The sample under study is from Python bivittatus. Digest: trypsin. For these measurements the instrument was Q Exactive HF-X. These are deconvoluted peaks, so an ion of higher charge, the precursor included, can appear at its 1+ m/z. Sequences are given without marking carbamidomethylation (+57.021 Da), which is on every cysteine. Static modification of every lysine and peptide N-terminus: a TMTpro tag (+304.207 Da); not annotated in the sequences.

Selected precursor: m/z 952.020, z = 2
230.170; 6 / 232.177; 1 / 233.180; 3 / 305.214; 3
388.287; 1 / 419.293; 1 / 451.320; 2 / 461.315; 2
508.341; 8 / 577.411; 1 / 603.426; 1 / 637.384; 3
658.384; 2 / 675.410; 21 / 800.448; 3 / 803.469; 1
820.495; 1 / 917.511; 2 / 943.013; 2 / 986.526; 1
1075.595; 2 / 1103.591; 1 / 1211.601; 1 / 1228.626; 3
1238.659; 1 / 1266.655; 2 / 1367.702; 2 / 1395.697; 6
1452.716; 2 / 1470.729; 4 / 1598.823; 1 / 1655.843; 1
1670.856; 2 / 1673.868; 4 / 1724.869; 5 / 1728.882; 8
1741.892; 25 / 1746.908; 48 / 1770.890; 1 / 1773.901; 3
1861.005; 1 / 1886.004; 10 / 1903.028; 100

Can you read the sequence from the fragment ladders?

Since the precursor at m/z 952.020 has charge 2+, its neutral mass is 1902.025 Da.

y series from the C-terminal end, starting value H2O + H+ (19.018):
y1 451.320: +432.302 = K(+304.21)
y2 508.341: +57.021 = G
y3 637.384: +129.043 = E
y4 800.448: +163.064 = Y
y5 986.526: +186.078 = W
y7 1228.626: +242.100 = a mass that would fit N + Q
Beyond the last y ion, up to the whole peptide (MH+): 674.41 = an unread stretch

Series: b; read from: N-terminus; start: a proton (1.007):
b1 461.315: +460.308 = R with the terminal +304.21
b3 675.410: +214.095 = a mass that would fit D + V
b4 803.469: +128.059 = Q
b5 917.511: +114.042 = N
b6 1103.591: +186.080 = W
b7 1266.655: +163.064 = Y
b8 1395.697: +129.042 = E
b9 1452.716: +57.019 = G
From the end of the b ladder to the whole peptide (MH+, less water): 432.31 = K(+304.21)

What the steps support is R(214.095 Da)QNWYEGK; they leave the rest open.

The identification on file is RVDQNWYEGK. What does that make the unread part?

VD accounts for the 214.095 gap (calc. 214.095).
Peptide mass: 1902.024 Da (calculated).

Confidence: very strong
Identified fragments: tag ion (305.214), y1 (451.320), b1 (461.315), y2 (508.341), y3 (637.384), b3-NH3 (658.384), b3 (675.410), y4 (800.448), b4 (803.469), b5 (917.511), precursor-H2O 2+ (943.013), y5 (986.526), a6 (1075.595), b6 (1103.591), y7-NH3 (1211.601), y7 (1228.626), a7 (1238.659), b7 (1266.655), a8 (1367.702), b8 (1395.697), b9 (1452.716), precursor (1903.028)